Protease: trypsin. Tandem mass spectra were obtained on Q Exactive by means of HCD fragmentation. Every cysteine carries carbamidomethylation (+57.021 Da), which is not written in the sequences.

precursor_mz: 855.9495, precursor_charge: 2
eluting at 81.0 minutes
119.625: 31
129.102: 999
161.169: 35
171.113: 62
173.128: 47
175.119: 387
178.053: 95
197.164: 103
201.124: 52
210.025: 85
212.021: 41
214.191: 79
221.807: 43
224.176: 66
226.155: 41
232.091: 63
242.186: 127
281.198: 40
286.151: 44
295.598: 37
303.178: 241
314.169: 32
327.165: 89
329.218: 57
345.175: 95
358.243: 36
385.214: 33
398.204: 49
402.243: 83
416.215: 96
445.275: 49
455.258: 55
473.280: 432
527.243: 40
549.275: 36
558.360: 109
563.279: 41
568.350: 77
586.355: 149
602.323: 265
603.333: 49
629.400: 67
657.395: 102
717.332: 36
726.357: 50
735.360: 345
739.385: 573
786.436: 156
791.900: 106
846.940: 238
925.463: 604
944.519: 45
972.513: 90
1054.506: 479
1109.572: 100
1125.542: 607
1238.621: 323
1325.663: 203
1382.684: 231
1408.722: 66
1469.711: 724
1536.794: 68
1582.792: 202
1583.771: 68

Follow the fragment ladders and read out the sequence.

The 2+ precursor ion, m/z 855.9495, has neutral mass 1709.884 Da.

Series: y; read from: C-terminus; start: water plus a proton (19.018):
y1 175.119: +156.101 = R
y2 303.178: +128.059 = Q
y3 402.243: +99.065 = V
y5 602.323: +200.080 = a gap that fits A + E (order open)
y6 739.385: +137.062 = H
y7 925.463: +186.078 = W
y8 1054.506: +129.043 = E
y9 1125.542: +71.036 = A
y11 1325.663: +200.121 = a gap that fits L/I + S, or T + V (order open)
y12 1382.684: +57.021 = G
y13 1469.711: +87.027 = S
y14 1582.792: +113.081 = L/I
From the last y ion to the intact peptide (MH+): 128.10 = K

For the b series, read from the N-terminus and start from a proton (1.007):
b2 242.186: +241.179 = a gap that fits K + L/I (order open)
b3 329.218: +87.032 = S
b? 586.355: +257.137 = a gap that fits E + K, or R + T (order open)
b? 657.395: +71.040 = A
b? 786.436: +129.041 = E
b? 972.513: +186.077 = W
b? 1109.572: +137.059 = H
b? 1238.621: +129.049 = E
b? 1408.722: +170.101 = a gap that fits A + V, or G + L/I (order open)
b? 1536.794: +128.072 = Q
Last b ion to MH+ minus water: 156.09 = R

From b 1238.621, y 402.243 and the neutral mass: 71.03 = A

So far the sequence reads KLSG[200.121]AEWHEAVQR, with masses in place of the unread parts. Leu and Ile weigh the same, so both are written L.

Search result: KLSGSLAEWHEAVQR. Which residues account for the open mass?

200.121 = SL (calculated 200.116)
Its calculated mass is 1709.885 Da, and the precursor gives 1709.884.

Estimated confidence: very high
Marked peaks: 175.119 y1, 303.178 y2, 402.243 y3, 602.323 y5, 739.385 y6, 925.463 y7, 1054.506 y8, 1125.542 y9, 563.279 y9^2, 1325.663 y11, 1382.684 y12, 1469.711 y13, 735.360 y13^2, 1582.792 y14, 791.900 y14^2, 242.186 b2, 329.218 b3, 586.355 b6, 657.395 b7, 786.436 b8, 972.513 b9, 1109.572 b10, 1238.621 b11, 1408.722 b13, 1536.794 b14, 286.151 y2-NH3, 385.214 y3-NH3, 726.357 y13-H2O^2, 224.176 b2-H2O, 455.258 b5-H2O, 568.350 b6-H2O, 214.191 a2, 558.360 a6, 629.400 a7, 944.519 a9, 846.940 prec-H2O^2, 171.113 internal AV, 173.128 internal LS-CO, 201.124 internal LS, 232.091 internal SGS, 314.169 internal LAE, 345.175 internal LSGS